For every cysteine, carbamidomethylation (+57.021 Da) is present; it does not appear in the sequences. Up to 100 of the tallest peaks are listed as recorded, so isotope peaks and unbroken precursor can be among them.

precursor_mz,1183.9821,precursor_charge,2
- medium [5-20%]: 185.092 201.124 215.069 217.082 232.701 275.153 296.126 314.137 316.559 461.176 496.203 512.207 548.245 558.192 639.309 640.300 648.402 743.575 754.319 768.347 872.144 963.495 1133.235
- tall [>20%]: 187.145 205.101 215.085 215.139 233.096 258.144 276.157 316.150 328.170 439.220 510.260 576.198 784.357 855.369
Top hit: MTLSDPSEM(ox)DELM(ox)SEEAYEK - 90%
Modified residues: oxidation on M9 and oxidation on M13 | Elemental formula: C96H151N21O42S3 | Calculated mass: 2365.9488 Da | Mass error: +0.4 ppm | Share of listed intensity explained: 78% | Cleavages seen: 8 of 19 | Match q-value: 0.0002 | Taxon: Mus musculus | Precursor neutral mass: 2365.950 Da
Fragment assignments: 185.092 -> int. PS, 187.145 -> int. TL-CO, 201.124 -> int. LS, 205.101 -> a2+, 215.085 -> b2-H2O+, 215.139 -> int. TL, 217.082 -> int. SE, 233.096 -> b2+, 258.144 -> y2-H2O+, 276.157 -> y2+, 296.126 -> int. PSE-H2O, 314.137 -> int. PSE, 316.150 -> int. LSD, 328.170 -> b3-H2O+, 439.220 -> y3+, 461.176 -> int. PSEM(ox), 510.260 -> y4+, 548.245 -> b5+, 576.198 -> int. PSEM(ox)D, 639.309 -> y5+, 768.347 -> y6+, 855.369 -> y7+

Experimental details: Derived from Mus musculus. Proteins were digested with trypsin. The data come from Q Exactive. The software merged each recognised isotope cluster into one peak at charge 1.